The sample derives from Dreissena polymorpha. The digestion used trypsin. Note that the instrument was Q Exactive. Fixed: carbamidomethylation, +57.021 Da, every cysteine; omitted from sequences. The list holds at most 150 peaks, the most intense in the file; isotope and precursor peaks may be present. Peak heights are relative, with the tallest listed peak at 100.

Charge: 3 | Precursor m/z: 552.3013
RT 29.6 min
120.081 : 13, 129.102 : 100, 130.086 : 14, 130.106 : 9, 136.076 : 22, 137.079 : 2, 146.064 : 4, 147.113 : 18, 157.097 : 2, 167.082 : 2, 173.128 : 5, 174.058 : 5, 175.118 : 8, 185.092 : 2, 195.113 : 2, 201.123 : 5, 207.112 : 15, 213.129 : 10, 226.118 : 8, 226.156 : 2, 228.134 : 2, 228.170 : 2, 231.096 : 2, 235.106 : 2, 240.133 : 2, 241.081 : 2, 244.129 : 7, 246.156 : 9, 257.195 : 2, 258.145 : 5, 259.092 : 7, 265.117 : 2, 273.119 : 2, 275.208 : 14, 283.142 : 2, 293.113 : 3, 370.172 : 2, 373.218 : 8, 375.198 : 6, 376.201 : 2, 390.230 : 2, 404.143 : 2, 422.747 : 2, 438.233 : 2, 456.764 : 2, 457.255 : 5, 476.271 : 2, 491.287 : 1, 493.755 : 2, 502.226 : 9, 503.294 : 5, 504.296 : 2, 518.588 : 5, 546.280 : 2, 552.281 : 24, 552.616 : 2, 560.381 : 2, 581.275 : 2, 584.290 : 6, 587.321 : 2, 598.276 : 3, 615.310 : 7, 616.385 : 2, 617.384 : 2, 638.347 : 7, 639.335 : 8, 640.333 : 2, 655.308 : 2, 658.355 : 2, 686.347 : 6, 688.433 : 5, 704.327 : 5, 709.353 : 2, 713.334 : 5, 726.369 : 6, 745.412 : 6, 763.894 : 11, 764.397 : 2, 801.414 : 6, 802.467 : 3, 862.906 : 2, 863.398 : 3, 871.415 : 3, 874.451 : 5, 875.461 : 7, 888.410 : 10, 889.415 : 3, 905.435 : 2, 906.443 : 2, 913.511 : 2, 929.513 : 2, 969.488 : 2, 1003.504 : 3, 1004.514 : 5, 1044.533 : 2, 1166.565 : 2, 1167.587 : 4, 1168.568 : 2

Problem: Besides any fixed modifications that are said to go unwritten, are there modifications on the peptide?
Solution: No.

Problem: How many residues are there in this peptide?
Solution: The peptide is 14 residues long.

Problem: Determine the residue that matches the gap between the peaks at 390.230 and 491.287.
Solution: gap=101.057; residue=threonine (T); residue mass=101.048

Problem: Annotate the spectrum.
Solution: 129.10 -> y1-H2O, 136.08 -> immonium Y, 147.11 -> y1, 275.21 -> y2, 130.09 -> y1-NH3, 120.08 -> immonium F, 763.89 -> y13^2, 130.11 -> y1-H2O iso1, 638.35 -> y5, 726.37 -> b7, 801.41 -> y6, 1044.53 -> y8, 929.51 -> y7, 226.16 -> b2, 764.40 -> y13^2 iso1, 157.10 -> b3^2, 370.17 -> PSAN internal, 137.08 -> immonium Y iso1, 257.20 -> y2-H2O, 390.23 -> y3, 709.35 -> b7-NH3, 273.12 -> SAN internal, 491.29 -> y4

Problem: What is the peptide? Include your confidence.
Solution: KPSANLDKYFTDKK
Probability correct: 0.90
Probably co-isolated: VKEEYEEELKEAR/3 at m/z 551.28, with 175.12 -> y1, 228.17 -> b2, 246.16 -> y2, 375.20 -> y3, 503.29 -> y4, 1003.50 -> y8, 1166.57 -> y9